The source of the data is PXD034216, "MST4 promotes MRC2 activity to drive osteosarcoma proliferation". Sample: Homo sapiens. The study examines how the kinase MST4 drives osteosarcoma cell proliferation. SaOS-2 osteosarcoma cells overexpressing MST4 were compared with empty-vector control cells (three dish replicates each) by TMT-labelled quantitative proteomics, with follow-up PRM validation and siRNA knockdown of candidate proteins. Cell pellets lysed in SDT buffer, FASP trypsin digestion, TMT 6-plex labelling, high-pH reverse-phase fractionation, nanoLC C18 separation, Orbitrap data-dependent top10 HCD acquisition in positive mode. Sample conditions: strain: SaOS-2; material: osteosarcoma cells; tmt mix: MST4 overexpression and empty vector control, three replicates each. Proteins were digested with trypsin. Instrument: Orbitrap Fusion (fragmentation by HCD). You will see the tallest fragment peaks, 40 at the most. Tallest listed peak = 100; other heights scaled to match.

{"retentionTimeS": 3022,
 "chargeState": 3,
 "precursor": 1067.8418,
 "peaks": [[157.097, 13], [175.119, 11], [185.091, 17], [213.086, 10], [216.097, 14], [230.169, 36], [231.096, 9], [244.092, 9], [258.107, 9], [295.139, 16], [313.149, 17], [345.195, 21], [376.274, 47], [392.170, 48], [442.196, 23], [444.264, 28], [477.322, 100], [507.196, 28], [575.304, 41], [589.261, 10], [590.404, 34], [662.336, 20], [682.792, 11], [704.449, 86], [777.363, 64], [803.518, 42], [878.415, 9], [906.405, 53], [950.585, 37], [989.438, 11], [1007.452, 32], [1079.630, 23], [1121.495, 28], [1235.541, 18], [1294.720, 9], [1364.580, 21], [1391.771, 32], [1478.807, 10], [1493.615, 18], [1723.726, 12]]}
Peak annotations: internal SP-CO at 157.097; internal SP at 185.091; internal ET-H2O at 213.086; internal TN at 216.097; cleaved tag at 230.169; internal ET at 231.096; internal NE at 244.092; internal QE at 258.107; internal PSQ-H2O at 295.139; internal PSQ at 313.149; b1 at 345.195; y1 at 376.274; b2 at 444.264; y2 at 477.322; b3 at 575.304; internal PSQEF at 589.261; y3 at 590.404; b4 at 662.336; y4 at 704.449; b5 at 777.363; y5 at 803.518; a6 at 878.415; b6 at 906.405; y6 at 950.585; b7-H2O at 989.438; b7 at 1007.452; y7 at 1079.630; b8 at 1121.495; b9 at 1235.541; y9 at 1294.720; b10 at 1364.580; y10 at 1391.771; y11 at 1478.807; b11 at 1493.615; b13 at 1723.726
Possible sequences:
1) (+229.16)-DVMSDETNNEETESPSQEFVNITK(+229.16): 0.99
Elemental formula: C128[13C]8H215N31[15N]2O53S
Explained intensity: 89%
Bond coverage: 21 of 23
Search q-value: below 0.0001
Protein: Microtubule-associated protein 1B (MAP1B, P46821)
Residues: 1141-1164
Species: Homo sapiens
Neutral mass: 3200.504 Da
Residues whose order the peaks leave open: T12-E13, S16-Q17